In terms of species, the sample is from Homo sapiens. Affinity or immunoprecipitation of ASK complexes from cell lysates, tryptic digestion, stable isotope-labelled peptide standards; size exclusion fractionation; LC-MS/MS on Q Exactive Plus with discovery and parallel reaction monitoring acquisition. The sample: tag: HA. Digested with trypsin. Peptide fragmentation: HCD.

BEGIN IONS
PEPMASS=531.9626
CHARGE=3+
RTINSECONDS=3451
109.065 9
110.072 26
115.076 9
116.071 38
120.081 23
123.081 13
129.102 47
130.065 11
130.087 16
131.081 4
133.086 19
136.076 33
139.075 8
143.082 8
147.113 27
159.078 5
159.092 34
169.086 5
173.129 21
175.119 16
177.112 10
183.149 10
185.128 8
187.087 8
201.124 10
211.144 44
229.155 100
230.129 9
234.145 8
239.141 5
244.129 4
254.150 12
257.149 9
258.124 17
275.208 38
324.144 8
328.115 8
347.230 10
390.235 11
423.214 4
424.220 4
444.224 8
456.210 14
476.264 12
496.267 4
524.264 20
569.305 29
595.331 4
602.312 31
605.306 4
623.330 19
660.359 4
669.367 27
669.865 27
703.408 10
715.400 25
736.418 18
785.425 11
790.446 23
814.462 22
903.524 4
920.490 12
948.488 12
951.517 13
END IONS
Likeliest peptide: [Acetyl]-TISIWHVLPDDKK
Reliability: 99%
Could also be: none
Modified residues: acetylation on the N-terminus
Species: Homo sapiens
Measured neutral mass: 1592.866 Da
Order not fixed by the main ion series: T1-I2, S3-I4, P9-D10
Explained peaks:
110.072  immonium H
116.071  a1+
129.102  y1-H2O+
130.087  y1-NH3+
147.113  y1+
159.092  immonium W
173.129  int(IS-CO)
183.149  int(LP-CO)
201.124  int(IS)
211.144  int(LP)
229.155  a2+
239.141  b2-H2O+
244.129  y4-H2O++
257.149  b2+
275.208  y2+
324.144  int(WH)
328.115  int(PDD)
390.235  y3+
423.214  int(WHV)
456.210  int(PDDK)
476.264  y8++
569.305  y9++
602.312  y5+
660.359  y11-H2O++
669.367  y11++
669.865  y11++ isotope
715.400  y6+
814.462  y7+
951.517  y8+